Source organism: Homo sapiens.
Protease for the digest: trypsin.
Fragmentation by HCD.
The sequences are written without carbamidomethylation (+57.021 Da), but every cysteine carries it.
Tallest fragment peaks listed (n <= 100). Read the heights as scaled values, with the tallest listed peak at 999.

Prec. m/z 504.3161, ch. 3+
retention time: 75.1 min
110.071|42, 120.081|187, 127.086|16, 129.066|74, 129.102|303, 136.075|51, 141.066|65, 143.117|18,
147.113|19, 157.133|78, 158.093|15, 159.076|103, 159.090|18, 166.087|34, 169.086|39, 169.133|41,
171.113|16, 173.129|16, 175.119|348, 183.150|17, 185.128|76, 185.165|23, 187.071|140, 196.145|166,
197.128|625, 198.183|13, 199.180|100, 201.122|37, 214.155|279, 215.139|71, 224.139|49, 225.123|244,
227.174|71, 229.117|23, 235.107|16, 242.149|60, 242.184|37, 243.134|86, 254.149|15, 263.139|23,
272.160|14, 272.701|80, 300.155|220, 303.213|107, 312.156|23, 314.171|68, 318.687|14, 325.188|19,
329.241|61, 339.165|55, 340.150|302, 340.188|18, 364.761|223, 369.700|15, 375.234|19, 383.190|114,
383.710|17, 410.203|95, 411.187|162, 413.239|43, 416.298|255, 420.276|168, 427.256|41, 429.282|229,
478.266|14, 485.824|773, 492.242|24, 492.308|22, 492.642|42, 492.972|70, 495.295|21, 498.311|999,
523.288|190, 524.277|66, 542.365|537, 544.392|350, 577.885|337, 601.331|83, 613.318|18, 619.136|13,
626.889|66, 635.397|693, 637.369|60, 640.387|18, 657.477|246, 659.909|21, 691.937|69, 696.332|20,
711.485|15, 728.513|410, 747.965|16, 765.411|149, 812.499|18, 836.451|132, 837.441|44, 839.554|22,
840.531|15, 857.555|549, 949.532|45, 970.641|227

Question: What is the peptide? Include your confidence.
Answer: QLDALLEALKLKR
ID confidence: 0.99
Other candidates: none found

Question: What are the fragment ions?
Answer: 157.133 = internal AL-CO | 158.093 = y1-NH3 | 159.076 = internal DA-CO | 175.119 = y1 | 185.128 = internal AL | 187.071 = internal DA | 199.180 = internal LL-CO | 201.122 = internal LD-CO | 214.155 = a2 | 215.139 = internal LE-CO | 224.139 = b2-H2O | 225.123 = b2-NH3 | 227.174 = internal LL | 229.117 = internal LD | 242.149 = b2 | 242.184 = internal LK | 243.134 = internal LE | 272.701 = y4 2+ | 300.155 = internal LDA | 303.213 = y2 | 314.171 = internal LEA | 329.241 = y5 2+ | 339.165 = b3-H2O | 340.150 = b3-NH3 | 364.761 = y6 2+ | 410.203 = b4-H2O | 411.187 = b4-NH3 | 413.239 = internal LDAL | 416.298 = y3 | 420.276 = y7-H2O 2+ | 427.256 = internal ALLE | 429.282 = y7 2+ | 485.824 = y8 2+ | 498.311 = p-H2O 3+ | 523.288 = b5-H2O | 542.365 = y9 2+ | 544.392 = y4 | 577.885 = y10 2+ | 626.889 = y11-NH3 2+ | 635.397 = y11 2+ | 657.477 = y5 | 659.909 = b12-H2O 2+ | 691.937 = y12 2+ | 711.485 = y6-NH3 | 728.513 = y6 | 765.411 = b7-H2O | 836.451 = b8-H2O | 837.441 = b8-NH3 | 840.531 = y7-NH3 | 857.555 = y7 | 949.532 = b9-H2O | 970.641 = y8